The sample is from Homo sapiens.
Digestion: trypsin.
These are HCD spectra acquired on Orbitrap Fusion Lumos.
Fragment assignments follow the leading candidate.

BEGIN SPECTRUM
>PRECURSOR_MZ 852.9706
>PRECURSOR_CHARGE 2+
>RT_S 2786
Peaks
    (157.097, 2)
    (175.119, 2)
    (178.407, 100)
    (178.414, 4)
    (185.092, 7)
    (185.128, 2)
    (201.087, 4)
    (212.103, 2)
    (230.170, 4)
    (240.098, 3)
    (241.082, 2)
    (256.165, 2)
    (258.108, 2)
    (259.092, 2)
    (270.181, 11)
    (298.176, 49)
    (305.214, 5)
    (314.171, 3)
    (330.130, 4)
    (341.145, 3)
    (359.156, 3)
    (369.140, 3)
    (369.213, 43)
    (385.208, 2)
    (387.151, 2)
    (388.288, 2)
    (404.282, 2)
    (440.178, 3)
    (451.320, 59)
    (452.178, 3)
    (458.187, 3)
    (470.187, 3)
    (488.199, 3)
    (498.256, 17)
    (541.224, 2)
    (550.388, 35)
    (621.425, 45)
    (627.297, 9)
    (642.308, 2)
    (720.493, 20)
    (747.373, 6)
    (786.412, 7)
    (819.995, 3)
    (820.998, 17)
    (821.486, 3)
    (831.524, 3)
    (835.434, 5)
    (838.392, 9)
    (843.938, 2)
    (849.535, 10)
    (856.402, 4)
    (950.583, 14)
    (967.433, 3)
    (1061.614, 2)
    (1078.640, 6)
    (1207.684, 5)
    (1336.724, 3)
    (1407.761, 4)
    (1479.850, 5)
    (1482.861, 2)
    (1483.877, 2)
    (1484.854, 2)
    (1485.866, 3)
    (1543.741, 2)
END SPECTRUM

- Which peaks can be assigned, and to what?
  a2+	157.097
b2+	185.092
int(AL)	185.128
int(AE)	201.087
int(EQ-H2O)	240.098
int(EE-H2O)	241.082
int(ALA)	256.165
int(EQ)	258.108
int(EE)	259.092
a3+	270.181
b3+	298.176
whole tag	305.214
int(LAE)	314.171
int(AEE)	330.130
int(EQT-H2O)	341.145
int(EQT)	359.156
int(EEQ-H2O)	369.140
b4+	369.213
int(ALAE)	385.208
int(EEQ)	387.151
y1+	451.320
int(AEEQ)	458.187
int(EEQT)	488.199
b5+	498.256
y2+	550.388
y3+	621.425
b6+	627.297
y4+	720.493
y5-H2O+	831.524
b8-H2O+	838.392
y5+	849.535
b8+	856.402
y6+	950.583
b9-H2O+	967.433
y7-NH3+	1061.614
y7+	1078.640
y8+	1207.684
y9+	1336.724
y10+	1407.761

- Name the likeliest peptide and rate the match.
  [Acetyl]-AALAEEQTEVAVK[TMTpro], firm

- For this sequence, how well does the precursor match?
  Computed m/z 852.9706, giving 0.0 ppm error.

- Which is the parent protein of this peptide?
  Transcription initiation factor TFIID subunit 5 (TAF5, Q15542), residues 2 to 14.

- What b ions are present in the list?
  b2, b3, b4, b5, b6 and b8.